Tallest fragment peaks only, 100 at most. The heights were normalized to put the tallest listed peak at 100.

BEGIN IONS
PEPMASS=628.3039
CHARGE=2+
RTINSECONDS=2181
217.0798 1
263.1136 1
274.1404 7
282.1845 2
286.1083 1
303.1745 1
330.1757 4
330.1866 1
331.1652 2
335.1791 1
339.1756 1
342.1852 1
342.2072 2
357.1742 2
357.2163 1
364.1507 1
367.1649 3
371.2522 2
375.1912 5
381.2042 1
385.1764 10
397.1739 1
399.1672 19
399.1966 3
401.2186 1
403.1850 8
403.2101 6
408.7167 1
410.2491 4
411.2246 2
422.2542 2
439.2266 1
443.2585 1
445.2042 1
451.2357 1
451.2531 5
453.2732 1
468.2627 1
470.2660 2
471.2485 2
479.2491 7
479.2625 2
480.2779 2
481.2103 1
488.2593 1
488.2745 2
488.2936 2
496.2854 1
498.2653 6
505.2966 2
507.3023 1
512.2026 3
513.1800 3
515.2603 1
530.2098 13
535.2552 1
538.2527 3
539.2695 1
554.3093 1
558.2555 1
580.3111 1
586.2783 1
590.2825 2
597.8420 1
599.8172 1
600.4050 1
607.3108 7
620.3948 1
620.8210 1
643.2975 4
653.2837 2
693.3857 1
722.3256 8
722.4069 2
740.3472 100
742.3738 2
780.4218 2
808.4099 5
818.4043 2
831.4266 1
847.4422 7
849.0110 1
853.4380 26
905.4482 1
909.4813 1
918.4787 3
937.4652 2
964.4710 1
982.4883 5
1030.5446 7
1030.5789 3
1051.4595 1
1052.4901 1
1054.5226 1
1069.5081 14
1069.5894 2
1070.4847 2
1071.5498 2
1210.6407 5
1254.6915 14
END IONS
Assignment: SVSELPIMHQD, probability 99%
Elemental formula: C53H86N14O19S; Mass error: +1.4 ppm; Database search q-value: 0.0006; Measured neutral mass: 1254.593 Da; Order not shown by the fragments: S1-V2, H9-D11
Explained peaks: 399.1672: y3, 530.2098: y4, 643.2975: y5, 740.3472: y6, 853.4380: y7, 982.4883: y8, 1069.5081: y9, 535.2552: y9^2, 274.1404: b3, 403.1850: b4, 512.2026: y4-H2O, 513.1800: y4-NH3, 722.3256: y6-H2O, 964.4710: y8-H2O, 1052.4901: y9-NH3, 385.1764: b4-H2O, 498.2653: b5-H2O, 375.1912: a4, 342.1852: internal PIM, 453.2732: internal ELPI, 479.2491: internal PIMH, 607.3108: internal PIMHQ

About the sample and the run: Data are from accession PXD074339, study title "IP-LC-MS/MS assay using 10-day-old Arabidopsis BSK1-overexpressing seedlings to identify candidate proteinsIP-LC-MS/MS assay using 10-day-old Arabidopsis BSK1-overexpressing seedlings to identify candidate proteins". Source organism: Arabidopsis thaliana. Recorded for this sample: material: seedlings; time: 10 days; extract: anti-GFP immunoprecipitation. Digestion: trypsin. Measured on timsTOF Pro (CID).